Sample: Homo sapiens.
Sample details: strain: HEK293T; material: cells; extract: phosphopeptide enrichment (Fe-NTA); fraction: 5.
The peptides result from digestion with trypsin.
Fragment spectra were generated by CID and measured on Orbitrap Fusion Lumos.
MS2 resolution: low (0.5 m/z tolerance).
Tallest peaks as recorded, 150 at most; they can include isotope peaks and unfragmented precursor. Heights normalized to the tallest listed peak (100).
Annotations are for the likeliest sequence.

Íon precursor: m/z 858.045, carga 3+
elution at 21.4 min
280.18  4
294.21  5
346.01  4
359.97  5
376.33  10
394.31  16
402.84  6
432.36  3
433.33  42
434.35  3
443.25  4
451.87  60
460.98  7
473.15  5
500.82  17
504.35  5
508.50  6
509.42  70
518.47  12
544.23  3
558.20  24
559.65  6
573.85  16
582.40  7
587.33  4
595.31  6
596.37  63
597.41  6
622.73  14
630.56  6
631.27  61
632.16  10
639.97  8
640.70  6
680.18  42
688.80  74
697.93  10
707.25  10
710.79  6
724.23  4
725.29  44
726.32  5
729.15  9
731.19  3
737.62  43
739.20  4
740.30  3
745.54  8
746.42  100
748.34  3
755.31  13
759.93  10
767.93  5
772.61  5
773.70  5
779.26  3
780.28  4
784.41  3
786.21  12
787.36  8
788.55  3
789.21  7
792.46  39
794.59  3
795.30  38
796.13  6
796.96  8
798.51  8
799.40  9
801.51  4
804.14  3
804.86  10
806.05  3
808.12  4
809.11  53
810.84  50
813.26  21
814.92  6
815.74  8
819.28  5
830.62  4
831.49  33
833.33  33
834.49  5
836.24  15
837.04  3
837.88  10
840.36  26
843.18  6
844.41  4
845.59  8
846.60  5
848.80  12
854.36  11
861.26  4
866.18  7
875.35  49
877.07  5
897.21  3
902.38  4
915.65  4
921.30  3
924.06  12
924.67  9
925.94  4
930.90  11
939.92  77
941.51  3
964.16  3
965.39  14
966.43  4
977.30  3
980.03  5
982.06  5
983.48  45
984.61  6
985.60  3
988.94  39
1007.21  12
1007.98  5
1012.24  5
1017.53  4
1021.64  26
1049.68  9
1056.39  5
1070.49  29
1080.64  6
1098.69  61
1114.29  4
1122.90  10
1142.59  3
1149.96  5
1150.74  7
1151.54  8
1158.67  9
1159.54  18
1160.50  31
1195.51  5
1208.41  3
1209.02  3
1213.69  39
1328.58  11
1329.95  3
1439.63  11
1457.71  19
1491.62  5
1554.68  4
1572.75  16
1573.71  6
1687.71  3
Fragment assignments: 376.33 y1, 394.31 b3-H3PO4++, 433.33 y2, 434.35 y2 isotope, 451.87 b4-H3PO4++, 500.82 b4++, 509.42 b5-H3PO4++, 558.20 b5++, 573.85 b6-H3PO4++, 587.33 b1, 596.37 y3, 597.41 y3 isotope, 622.73 b6++, 631.27 b7-H3PO4++, 680.18 b7++, 688.80 b8-H3PO4++, 725.29 y4, 726.32 y4 isotope, 729.15 y10++ or b8-H2O++, 737.62 b8++, 746.42 b9-H3PO4++, 795.30 b9++, 810.84 b10-H3PO4++, 854.36 y5, 875.35 b11-H3PO4++, 924.67 b11++, 939.92 b12-H3PO4++, 983.48 y6, 984.61 y6 isotope, 988.94 b12++, 1017.53 b5-H3PO4, 1021.64 b13-H3PO4++, 1070.49 b13++, 1098.69 y7 or b14++, 1213.69 y8, 1328.58 y9, 1439.63 y10-H2O, 1457.71 y10, 1491.62 b9-H3PO4, 1572.75 y11, 1573.71 y11 isotope, 1687.71 y12
Likeliest peptide: (tmt)-K(tmt)MS(ph)DDEDDDEEEYGK(tmt) (prob. 0.99)
Chemical formula: C95[13C]12H166N20[15N]3O45PS; Theoretical neutral mass: 2571.1180 Da; Intensity explained: 60%; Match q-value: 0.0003; Protein: Transcription elongation factor SPT6 (SUPT6H, Q7KZ85); Protein positions: 123-137; Taxon: Homo sapiens; Precursor neutral mass: 2571.113 Da